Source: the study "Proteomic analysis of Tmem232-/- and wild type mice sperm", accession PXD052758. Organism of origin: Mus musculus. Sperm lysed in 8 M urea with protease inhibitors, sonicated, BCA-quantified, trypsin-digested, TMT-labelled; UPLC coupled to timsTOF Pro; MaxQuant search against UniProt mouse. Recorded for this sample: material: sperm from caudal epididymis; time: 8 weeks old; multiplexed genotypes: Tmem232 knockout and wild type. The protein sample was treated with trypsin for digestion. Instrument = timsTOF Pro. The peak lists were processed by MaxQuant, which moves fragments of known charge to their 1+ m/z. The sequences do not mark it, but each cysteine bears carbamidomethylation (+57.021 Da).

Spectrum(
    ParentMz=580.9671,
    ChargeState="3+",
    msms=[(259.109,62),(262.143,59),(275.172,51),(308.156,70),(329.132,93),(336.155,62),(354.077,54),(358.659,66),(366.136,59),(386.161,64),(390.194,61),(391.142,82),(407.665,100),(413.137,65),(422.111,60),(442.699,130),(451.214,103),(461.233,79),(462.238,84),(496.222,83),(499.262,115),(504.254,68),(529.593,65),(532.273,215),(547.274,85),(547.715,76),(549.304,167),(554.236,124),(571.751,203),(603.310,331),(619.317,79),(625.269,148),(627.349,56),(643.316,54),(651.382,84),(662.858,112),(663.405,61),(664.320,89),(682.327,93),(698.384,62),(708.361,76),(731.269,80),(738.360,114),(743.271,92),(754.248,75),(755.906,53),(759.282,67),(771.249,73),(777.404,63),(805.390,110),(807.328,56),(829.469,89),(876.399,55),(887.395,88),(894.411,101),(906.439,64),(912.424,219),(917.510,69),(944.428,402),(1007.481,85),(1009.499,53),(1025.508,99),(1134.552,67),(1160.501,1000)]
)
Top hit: TEWAHLSSLLAAADQK, probability 99%
Chemical formula: C77H121N21O25
Precursor error: -2.7 ppm
Source protein: Nesprin-2 (Syne2, Q6ZWQ0)
Observed mass: 1739.879 Da
Peaks accounted for:
275.172 y2+
390.194 y3+
461.233 y4+
532.273 y5+
603.310 y6+
829.469 y8+
627.349 y12++
662.858 y13++
755.906 y14++
625.269 b5+
738.360 b6+
912.424 b8+
1025.508 b9+
698.384 y7-H2O+
894.411 b8-H2O+
504.254 b9-H2O++